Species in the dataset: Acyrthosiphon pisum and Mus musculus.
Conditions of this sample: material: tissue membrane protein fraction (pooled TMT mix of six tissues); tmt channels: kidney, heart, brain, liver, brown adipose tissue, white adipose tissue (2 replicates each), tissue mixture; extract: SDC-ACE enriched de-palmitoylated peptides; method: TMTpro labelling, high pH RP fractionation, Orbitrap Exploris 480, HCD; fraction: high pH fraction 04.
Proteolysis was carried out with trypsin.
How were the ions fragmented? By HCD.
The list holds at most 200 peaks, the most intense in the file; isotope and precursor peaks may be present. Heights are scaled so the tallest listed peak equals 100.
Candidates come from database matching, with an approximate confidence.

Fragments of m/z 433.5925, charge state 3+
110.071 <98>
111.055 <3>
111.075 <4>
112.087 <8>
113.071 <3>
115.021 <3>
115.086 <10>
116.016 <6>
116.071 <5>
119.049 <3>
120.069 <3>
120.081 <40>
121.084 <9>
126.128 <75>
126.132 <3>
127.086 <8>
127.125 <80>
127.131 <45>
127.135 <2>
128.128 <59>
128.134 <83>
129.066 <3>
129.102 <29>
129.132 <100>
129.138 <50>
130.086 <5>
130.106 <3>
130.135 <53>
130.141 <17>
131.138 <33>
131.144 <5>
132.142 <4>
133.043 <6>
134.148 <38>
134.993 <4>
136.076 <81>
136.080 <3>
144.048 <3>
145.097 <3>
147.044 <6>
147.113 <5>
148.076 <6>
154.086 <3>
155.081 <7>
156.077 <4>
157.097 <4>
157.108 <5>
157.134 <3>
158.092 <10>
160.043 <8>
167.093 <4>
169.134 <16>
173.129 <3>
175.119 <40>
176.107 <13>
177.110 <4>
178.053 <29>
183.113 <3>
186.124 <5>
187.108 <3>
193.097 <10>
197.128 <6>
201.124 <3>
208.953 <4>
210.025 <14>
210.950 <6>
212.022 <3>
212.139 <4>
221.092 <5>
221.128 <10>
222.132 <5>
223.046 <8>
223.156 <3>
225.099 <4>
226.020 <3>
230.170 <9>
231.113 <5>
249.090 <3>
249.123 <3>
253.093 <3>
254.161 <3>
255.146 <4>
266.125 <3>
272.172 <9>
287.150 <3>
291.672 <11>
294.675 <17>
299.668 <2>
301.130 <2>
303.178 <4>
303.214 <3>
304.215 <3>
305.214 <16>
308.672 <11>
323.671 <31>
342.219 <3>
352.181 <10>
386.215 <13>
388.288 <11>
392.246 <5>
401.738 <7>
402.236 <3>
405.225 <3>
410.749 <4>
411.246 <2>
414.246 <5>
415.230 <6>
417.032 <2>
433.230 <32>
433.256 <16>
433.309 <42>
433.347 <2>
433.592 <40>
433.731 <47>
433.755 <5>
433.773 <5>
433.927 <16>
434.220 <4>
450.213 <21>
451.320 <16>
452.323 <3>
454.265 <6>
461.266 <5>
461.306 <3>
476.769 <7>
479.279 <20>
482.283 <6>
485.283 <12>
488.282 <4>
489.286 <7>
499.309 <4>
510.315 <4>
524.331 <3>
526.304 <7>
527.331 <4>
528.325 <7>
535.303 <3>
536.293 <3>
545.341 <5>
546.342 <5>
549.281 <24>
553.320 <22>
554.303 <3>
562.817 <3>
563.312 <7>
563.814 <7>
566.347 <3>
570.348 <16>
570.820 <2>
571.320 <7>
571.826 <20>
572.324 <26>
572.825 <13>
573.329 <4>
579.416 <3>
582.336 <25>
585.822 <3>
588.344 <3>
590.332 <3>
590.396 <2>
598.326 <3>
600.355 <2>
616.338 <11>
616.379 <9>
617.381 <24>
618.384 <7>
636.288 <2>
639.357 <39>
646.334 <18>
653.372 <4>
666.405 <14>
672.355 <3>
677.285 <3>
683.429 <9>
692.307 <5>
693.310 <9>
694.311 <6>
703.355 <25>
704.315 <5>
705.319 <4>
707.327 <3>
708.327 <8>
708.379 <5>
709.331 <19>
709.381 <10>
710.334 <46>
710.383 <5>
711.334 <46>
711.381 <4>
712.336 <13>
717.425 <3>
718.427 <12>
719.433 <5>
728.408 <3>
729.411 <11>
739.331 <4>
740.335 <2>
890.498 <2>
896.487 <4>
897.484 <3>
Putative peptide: (+304.21)-SSHIAARPR
Certainty: 99%
Runners-up: n/a
Mass error: +1.3 ppm; Protein's organism: Mus musculus; Observed mass: 1297.756 Da
Interpreted peaks: reporter ion = 129.13; imm(H) = 110.07; reporter ion = 128.13; reporter ion = 127.13; reporter ion = 126.13; reporter ion = 128.13; reporter ion = 130.14; reporter ion = 129.14; reporter ion = 127.13; precursor+++ = 433.59; y(1) = 175.12; reporter ion = 134.15; reporter ion = 131.14; y(5)-NH3 = 553.32; b(2) = 479.28; reporter ion = 130.14; tag ion = 305.21; y(5) = 570.35; y(6)-NH3 = 666.41; b(3) = 616.34; b(3)++ = 308.67; y(1)-NH3 = 158.09; y(6) = 683.43; y(2) = 272.17; imm(R-NH3) = 112.09; y(4)-NH3 = 482.28; y(8)++ = 454.27; y(1)-H2O = 157.11; reporter ion = 131.14; b(1) = 392.25; b(2)-H2O = 461.27; y(7)++ = 410.75; imm(H) iso1 = 111.08; y(4) = 499.31; y(8)+++ = 303.18; y(2)-NH3 = 255.15; reporter ion = 132.14; a(3) = 588.34; reporter ion = 126.13; y(2)-H2O = 254.16; b(3)-H2O = 598.33; y(6)++ = 342.22; y(8)-NH3 = 890.50; b(3)-H2O++ = 299.67; y(3)-NH3 = 411.25; reporter ion = 127.14